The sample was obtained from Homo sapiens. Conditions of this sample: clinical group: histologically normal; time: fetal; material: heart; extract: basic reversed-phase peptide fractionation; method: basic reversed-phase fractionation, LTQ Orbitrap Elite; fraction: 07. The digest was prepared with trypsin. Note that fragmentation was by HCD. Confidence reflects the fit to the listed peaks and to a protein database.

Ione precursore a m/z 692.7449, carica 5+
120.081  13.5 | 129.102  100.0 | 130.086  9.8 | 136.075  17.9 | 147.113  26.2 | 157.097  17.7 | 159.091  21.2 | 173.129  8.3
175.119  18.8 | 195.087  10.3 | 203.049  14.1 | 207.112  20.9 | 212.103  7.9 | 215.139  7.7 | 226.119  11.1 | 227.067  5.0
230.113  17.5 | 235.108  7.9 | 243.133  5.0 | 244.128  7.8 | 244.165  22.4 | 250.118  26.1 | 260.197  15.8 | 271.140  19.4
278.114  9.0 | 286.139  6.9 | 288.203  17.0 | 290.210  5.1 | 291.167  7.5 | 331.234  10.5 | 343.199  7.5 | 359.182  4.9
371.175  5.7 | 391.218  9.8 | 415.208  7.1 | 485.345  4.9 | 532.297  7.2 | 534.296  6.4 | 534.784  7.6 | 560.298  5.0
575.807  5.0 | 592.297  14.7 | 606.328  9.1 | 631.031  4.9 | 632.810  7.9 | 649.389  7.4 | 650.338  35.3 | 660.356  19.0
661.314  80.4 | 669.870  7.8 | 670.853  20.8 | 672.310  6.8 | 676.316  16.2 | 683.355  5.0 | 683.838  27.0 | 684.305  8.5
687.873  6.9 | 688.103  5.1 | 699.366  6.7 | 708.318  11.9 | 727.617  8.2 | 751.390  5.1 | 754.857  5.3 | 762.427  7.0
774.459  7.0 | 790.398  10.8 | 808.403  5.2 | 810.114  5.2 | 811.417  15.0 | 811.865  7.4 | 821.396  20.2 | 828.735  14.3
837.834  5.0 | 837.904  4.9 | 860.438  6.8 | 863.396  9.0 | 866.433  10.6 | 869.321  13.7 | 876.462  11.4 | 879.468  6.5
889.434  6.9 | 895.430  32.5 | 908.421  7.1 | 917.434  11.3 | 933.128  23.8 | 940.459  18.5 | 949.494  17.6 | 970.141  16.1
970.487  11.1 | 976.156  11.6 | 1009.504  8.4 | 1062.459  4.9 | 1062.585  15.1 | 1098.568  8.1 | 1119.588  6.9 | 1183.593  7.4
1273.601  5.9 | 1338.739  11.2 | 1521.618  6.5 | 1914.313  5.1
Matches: {"GVNYTQLSIDNC(cam)DRNDAGKYILKLENSSGSK": "very strong"}
Molecular formula: C145H235N43O53S
Monoisotopic mass: 3458.6736 Da
Precursor mass error: +4.2 ppm
Backbone bonds with an ion: 17 of 30
Protein match: Titin (TTN, Q8WZ42)
Protein positions: 25001-25031
Taxon: Homo sapiens
Residues the ladder does not order: G1-V2, T5-Q6, N11-D16, G18-K19, Y20-I21, E25-S28, G29-S30
Peak identities: 129.102: a2, 130.086: y1-NH3, 136.075: immonium Y, 147.113: y1, 157.097: b2, 271.140: b3, 291.167: y3, 343.199: int(TQL), 532.297: y15³⁺, 669.870: y12²⁺, 708.318: y7, 762.427: y14²⁺, 790.398: y21³⁺, 821.396: y8, 828.735: y22³⁺, 866.433: y23³⁺, 895.430: y24³⁺, 933.128: y25³⁺, 949.494: y9, 1009.504: y27³⁺, 1062.585: y10, 1338.739: y12